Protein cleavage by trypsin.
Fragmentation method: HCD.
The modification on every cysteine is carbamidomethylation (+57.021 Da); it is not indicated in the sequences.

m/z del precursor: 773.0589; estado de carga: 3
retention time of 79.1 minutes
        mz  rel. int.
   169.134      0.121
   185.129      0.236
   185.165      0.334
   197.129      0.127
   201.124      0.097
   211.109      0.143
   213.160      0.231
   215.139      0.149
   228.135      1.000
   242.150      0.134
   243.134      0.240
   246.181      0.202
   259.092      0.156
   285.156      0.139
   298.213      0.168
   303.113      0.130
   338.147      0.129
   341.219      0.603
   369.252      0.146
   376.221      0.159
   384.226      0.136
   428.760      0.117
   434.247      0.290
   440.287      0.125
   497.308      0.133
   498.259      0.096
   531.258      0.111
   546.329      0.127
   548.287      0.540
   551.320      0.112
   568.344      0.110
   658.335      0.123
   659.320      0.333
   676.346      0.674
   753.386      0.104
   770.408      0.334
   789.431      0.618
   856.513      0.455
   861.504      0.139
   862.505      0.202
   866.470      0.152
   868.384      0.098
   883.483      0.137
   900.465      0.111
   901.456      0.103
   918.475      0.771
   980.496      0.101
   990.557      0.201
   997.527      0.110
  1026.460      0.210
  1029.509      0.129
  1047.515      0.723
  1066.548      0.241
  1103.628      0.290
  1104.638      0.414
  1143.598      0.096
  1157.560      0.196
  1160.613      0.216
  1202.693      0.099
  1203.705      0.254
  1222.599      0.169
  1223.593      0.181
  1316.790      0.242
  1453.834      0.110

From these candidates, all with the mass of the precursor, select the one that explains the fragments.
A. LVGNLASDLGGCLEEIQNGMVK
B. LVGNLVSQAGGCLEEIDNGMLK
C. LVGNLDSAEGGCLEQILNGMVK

A, i.e. LVGNLASDLGGCLEEIQNGMVK. Matched b and y ions: 16 for A, 3 for B and 7 for C.

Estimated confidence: 99%
Explained peaks:
- LA internal, 185.129
- a(2), 185.165
- b(2), 213.160
- LE-CO internal, 215.139
- IQ internal, 242.150
- LE internal, 243.134
- y(2), 246.181
- EE internal, 259.092
- GNL internal, 285.156
- NGM internal, 303.113
- b(4), 384.226
- y(4), 434.247
- b(5), 497.308
- y(5)-NH3, 531.258
- y(5), 548.287
- b(6)-NH3, 551.320
- b(6), 568.344
- y(6)-NH3, 659.320
- y(6), 676.346
- b(8)-NH3, 753.386
- b(8), 770.408
- y(7), 789.431
- b(9)-NH3, 866.470
- b(9), 883.483
- y(8)-H2O, 900.465
- y(8)-NH3, 901.456
- y(8), 918.475
- b(11)-NH3, 980.496
- b(11), 997.527
- y(9)-H2O, 1029.509
- y(9), 1047.515
- b(12), 1157.560
- y(10), 1160.613
Apparently also in the isolation window: VQLVIETTLAVAGTK, charge 2, m/z 771.96; its peaks: b(2) 228.135, b(3) 341.219, y(4) 376.221, b(4) 440.287, y(6) 546.329, y(9) 861.504, y(11) 1103.628, y(12) 1202.693